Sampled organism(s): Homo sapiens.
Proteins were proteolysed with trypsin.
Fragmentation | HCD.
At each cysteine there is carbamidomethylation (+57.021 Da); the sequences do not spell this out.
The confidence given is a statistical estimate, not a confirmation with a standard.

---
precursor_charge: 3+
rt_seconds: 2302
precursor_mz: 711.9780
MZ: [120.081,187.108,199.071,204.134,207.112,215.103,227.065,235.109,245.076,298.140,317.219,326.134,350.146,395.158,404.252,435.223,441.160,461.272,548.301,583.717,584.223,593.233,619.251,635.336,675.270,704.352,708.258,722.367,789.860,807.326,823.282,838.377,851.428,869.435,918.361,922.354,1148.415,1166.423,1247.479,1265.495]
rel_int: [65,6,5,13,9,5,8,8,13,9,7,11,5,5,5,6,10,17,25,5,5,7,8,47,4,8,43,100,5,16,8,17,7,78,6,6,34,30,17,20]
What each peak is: 722.367 y8 | 869.435 y9 | 120.081 F immonium | 635.336 y7 | 1148.415 b11-H2O | 1166.423 b11 | 548.301 y6 | 1265.495 b12 | 838.377 y17²⁺ | 1247.479 b12-H2O | 461.272 y5 | 245.076 b2 | 204.134 y2 | 326.134 b3-H2O | 441.160 b4-H2O | 207.112 int(FS-CO) | 227.065 b2-H2O | 704.352 y8-H2O | 235.109 int(FS) | 593.233 int(PHN(deam)GAD) | 851.428 y9-H2O | 317.219 y3 | 435.223 y9²⁺ | 187.108 y2-NH3 | 918.361 b9-H2O | 584.223 b11²⁺ isotope | 583.717 b11²⁺ | 789.860 y16²⁺ | 404.252 y4 | 350.146 int(DPH) | 215.103 int(DV) | 675.270 b6-H2O
Shortlist:
#1 EDVDPHN(deam)GADDVFSSSGSLGK | confident
Mods: deamidation on N7 | Elemental formula: C88H132N24O38 | Calculated monoisotopic mass: 2132.9134 Da | Intensity explained: 86% | Backbone bonds with an ion: 12 of 20 | From protein: MRG/MORF4L-binding protein (MRGBP, Q9NV56) | Position in protein: 132-152 | Species: Homo sapiens | Precursor neutral mass: 2132.912 Da